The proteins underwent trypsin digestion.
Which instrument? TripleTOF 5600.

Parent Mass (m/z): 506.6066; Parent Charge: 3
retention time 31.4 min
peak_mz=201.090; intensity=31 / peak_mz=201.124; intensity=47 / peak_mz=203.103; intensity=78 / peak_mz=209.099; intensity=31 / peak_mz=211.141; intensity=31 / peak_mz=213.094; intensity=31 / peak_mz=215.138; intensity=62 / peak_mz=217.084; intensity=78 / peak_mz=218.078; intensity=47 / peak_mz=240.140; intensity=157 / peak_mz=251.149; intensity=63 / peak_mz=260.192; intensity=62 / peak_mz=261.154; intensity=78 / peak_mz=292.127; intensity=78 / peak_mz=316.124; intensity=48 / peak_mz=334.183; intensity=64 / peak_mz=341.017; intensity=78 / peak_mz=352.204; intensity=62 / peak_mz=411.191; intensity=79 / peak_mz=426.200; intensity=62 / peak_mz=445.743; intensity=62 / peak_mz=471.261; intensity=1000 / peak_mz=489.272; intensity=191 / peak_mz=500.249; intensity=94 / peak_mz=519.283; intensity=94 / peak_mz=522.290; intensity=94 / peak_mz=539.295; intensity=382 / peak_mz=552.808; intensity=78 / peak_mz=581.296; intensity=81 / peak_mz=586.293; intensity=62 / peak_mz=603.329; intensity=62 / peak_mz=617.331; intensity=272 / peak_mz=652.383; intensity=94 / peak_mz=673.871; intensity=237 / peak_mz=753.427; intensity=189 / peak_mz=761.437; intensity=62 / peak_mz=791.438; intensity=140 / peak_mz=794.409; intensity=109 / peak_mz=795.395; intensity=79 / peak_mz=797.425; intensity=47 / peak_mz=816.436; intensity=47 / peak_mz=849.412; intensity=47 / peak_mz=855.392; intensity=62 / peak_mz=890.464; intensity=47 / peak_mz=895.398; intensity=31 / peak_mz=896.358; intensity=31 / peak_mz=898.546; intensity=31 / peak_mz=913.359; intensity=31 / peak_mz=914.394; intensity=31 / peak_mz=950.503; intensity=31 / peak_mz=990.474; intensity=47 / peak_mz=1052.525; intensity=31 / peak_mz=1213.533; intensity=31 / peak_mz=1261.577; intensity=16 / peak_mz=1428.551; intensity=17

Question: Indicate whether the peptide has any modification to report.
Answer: No, none to report.

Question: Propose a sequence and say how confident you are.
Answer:
* GNIETLHTLPASHK (confidence 0.99)

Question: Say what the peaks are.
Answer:
y5: 539.295
y11^2: 617.331
y12^2: 673.871
y7: 753.427
y6: 652.383
y10^2: 552.808
y8^2: 445.743
b8-NH3: 849.412

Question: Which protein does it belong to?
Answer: Isocitrate dehydrogenase [NAD] subunit, mitochondrial (GSONMT00074472001, A0A060WFE8), residues 116 to 129; number of other genes with the same peptide: 13.

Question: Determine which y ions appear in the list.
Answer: y5, y6, y7, y8, y10, y11 and y12.

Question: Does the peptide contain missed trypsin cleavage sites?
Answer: Count: 0.

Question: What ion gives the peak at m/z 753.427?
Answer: The ion observed at m/z 753.427 is y7. It represents the last 7 residues (TLPASHK), charge 1+.